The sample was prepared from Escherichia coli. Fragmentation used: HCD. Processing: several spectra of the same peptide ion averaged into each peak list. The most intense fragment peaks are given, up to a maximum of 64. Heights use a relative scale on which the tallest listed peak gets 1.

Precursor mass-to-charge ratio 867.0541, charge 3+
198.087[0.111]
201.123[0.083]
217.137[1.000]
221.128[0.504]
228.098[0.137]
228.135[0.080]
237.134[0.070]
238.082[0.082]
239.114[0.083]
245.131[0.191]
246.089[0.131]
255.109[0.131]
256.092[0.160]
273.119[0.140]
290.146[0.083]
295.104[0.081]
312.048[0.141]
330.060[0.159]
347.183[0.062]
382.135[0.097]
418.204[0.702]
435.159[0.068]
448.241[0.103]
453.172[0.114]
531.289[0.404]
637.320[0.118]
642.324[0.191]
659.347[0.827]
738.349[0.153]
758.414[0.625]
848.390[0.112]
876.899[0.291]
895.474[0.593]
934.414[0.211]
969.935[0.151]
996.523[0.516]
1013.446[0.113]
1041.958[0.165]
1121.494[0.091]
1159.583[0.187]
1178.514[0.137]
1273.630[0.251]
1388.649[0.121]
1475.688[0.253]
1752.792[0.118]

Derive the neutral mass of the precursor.
From (m/z − 1.00728) × 3 we get 2598.140 Da.

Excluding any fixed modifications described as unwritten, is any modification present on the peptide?
None to report.

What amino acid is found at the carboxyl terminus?
The residue is arginine (R).

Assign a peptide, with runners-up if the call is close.
IMNGTGSADGGYSDNYTHVQIGADR (prob. 99%)

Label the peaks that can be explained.
m/z 290.146: y2 +DR
m/z 418.204: y4 +GA
m/z 531.289: y5 +I
m/z 659.347: y6 +Q
m/z 758.414: y7 +V
m/z 895.474: y8 +H
m/z 448.241: y8++
m/z 996.523: y9 +T
m/z 1159.583: y10 +Y
m/z 1273.630: y11 +N
m/z 637.320: y11++
m/z 1388.649: y12 +D
m/z 1475.688: y13 +S
m/z 738.349: y13++
m/z 848.390: y15++ +GY
m/z 1752.792: y16 +G
m/z 876.899: y16++
m/z 934.414: y17++ +D
m/z 969.935: y18++ +A
m/z 1013.446: y19++ +S
m/z 1041.958: y20++ +G
m/z 245.131: b2 +IM
m/z 273.119: y2-NH3
m/z 642.324: y6-NH3
m/z 217.137: a2
m/z 228.135: int VQ
m/z 237.134: int HV
m/z 239.114: int TH
m/z 246.089: int MN

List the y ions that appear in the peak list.
y2, y4, y5, y6, y7, y8, y9, y10, y11, y12, y13, y15, y16, y17, y18, y19 and y20.

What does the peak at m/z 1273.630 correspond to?
The signal at m/z 1273.630 is annotated y11: the last 11 residues (NYTHVQIGADR), charge 1+.

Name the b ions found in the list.
b2.